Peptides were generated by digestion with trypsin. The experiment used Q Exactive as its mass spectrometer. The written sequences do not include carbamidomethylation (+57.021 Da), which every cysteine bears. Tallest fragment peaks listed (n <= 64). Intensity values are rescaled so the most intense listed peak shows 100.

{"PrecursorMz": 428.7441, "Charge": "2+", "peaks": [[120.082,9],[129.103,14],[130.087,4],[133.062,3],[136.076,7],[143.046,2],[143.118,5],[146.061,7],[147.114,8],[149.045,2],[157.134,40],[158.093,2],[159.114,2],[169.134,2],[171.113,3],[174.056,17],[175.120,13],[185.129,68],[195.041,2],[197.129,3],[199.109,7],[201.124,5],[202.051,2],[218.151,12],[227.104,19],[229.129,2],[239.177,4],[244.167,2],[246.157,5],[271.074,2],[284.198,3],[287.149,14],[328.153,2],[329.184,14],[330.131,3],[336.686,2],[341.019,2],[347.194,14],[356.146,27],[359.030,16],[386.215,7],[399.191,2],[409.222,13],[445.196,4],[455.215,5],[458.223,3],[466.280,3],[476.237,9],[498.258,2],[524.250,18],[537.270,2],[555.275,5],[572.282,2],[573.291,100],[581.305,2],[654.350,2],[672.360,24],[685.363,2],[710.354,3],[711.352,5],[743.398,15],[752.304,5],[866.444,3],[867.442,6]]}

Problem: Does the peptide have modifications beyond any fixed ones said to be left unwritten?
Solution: No reportable modification.

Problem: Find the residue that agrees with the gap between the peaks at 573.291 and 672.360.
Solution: Gap: 99.069 | Match: valine (V) | Residue mass: 99.068

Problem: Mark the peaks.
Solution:
- y(1), 147.11
- y(2), 218.15
- y(3), 347.19
- y(4), 476.24
- y(5), 573.29
- y(5)++, 287.15
- y(6), 672.36
- y(6)++, 336.69
- y(7), 743.40
- b(2), 185.13
- b(3), 284.20
- y(1)-H2O, 129.10
- y(1)-NH3, 130.09
- y(2)-NH3, 201.12
- y(3)-H2O, 329.18
- y(4)-H2O, 458.22
- y(5)-H2O, 555.28
- y(6)-H2O, 654.35
- a(2), 157.13
- int(AV-CO), 143.12
- int(VP-CO), 169.13
- int(AV), 171.11
- int(VP), 197.13
- int(PE-CO), 199.11
- int(PE), 227.10
- int(EEA), 330.13
- int(PEE), 356.15
- int(VPEE), 455.22

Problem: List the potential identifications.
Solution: LAVPEEAK [high, 99%]

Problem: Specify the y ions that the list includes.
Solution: y1, y2, y3, y4, y5, y6 and y7.

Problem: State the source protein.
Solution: Leucine aminopeptidase (LKHA4, Q9FY49), residues 173 to 180 (not unique: other genes encoding it, 3).

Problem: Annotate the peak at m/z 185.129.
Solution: For m/z 185.129, the assignment is b(2): the first 2 residues (LA), charge 1+.